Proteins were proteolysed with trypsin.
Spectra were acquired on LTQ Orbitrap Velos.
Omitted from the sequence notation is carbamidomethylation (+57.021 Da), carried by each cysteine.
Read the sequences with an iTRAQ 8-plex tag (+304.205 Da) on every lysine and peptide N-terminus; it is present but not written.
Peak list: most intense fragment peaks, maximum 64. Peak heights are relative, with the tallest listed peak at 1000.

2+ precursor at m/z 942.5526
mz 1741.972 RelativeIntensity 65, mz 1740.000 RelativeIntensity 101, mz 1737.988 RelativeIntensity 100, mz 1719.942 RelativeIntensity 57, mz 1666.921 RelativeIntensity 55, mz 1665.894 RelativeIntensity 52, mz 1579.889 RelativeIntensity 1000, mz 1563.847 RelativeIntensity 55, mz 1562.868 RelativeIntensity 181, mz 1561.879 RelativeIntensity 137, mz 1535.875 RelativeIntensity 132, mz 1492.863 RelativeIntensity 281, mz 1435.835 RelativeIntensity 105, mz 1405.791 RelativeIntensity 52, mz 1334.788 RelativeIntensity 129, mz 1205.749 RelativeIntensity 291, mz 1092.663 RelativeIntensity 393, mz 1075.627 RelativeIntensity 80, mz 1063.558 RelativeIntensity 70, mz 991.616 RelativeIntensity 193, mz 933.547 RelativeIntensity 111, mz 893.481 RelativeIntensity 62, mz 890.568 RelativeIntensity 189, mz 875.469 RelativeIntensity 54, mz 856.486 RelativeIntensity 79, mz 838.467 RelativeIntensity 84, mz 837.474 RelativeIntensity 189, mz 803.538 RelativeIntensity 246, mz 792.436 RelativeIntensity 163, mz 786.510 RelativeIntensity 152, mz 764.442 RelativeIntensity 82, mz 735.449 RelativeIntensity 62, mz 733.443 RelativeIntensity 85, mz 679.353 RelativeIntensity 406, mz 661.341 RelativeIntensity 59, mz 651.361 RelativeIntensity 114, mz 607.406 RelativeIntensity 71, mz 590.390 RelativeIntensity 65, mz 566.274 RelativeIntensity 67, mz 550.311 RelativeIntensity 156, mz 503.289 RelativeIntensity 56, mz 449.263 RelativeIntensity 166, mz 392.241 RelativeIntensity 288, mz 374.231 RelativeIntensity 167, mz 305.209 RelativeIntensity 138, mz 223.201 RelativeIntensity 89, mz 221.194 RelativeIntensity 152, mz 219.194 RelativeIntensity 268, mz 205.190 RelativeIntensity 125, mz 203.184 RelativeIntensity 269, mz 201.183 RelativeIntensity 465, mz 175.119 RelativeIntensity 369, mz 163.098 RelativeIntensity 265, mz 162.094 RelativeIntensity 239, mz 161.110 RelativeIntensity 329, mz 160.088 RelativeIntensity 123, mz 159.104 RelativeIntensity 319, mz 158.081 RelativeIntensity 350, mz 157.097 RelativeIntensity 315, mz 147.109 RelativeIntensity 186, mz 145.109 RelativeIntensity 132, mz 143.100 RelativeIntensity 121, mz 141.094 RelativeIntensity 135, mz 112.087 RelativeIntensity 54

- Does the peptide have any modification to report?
  None.

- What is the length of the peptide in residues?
  The peptide has 12 residues.

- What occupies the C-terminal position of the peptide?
  Arginine (R)

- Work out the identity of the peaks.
  y1 = 175.119; y4 = 803.538; y5 = 890.568; y6 = 991.616; y7 = 1092.663; y8 = 1205.749; y9 = 1334.788; y10 = 1435.835; y11 = 1492.863; b1 = 392.241; b2 = 449.263; b3 = 550.311; b4 = 679.353; b5 = 792.436; b6 = 893.481; y2-NH3 = 590.390; y4-NH3 = 786.510; y7-NH3 = 1075.627; b4-H2O = 661.341; b6-H2O = 875.469; b8-H2O = 1063.558; a4 = 651.361; a5 = 764.442; p-H2O(2+) = 933.547; immonium R-NH3 = 112.087; cleaved tag = 305.209

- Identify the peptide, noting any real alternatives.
  SGTEITTSPVKR
Confidence: 99%